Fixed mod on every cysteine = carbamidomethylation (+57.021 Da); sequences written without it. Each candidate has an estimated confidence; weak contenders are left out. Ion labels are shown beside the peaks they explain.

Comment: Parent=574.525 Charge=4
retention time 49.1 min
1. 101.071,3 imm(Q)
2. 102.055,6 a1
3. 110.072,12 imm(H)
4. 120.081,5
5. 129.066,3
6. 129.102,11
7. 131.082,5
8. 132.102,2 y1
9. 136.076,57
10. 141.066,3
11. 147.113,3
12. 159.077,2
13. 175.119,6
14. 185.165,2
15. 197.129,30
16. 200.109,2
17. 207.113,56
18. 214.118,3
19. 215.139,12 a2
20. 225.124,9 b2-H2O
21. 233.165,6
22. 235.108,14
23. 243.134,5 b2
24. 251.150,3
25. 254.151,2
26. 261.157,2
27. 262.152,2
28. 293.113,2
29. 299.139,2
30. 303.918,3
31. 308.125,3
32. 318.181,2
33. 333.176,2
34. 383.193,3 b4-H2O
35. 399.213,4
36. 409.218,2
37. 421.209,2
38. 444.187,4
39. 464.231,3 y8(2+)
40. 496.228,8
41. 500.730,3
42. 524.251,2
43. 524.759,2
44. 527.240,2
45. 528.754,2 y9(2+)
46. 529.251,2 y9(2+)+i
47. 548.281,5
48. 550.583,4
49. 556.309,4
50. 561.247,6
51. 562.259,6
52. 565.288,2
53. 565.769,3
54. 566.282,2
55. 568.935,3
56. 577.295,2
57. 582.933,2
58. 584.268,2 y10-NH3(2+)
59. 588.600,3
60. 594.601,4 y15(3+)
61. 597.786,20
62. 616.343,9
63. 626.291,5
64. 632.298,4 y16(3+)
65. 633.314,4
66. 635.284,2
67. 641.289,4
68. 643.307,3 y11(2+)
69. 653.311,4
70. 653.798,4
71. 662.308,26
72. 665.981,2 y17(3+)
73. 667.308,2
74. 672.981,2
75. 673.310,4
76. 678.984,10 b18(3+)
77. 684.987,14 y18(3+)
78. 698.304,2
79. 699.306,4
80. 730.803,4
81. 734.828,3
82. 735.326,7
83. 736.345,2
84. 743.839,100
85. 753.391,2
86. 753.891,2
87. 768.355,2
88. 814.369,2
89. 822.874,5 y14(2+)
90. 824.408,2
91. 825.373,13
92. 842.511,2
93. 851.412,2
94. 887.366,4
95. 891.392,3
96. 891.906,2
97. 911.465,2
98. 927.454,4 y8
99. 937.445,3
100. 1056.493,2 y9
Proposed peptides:
1) ELGTLHTEETQEGSQKHEEL (0.99)
Mods: none
Theoretical neutral mass: 2294.0662 Da
Matched intensity: 16%
Cleavages seen: 10 of 19
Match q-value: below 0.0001
Protein: UDP-glucose:glycoprotein glucosyltransferase 1 (Uggt1, Q6P5E4)
Position in protein: 1532-1551
Organism: Mus musculus
Order taken from the database: E1-L2, T7-E9, T10-Q11, G13-E18

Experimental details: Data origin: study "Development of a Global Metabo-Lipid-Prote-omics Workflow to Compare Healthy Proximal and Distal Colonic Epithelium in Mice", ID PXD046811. Organism of origin: Mus musculus. The sample: genotype: wild type; health: healthy. For digestion, trypsin was used. Run on Q Exactive HF-X, fragmented with HCD.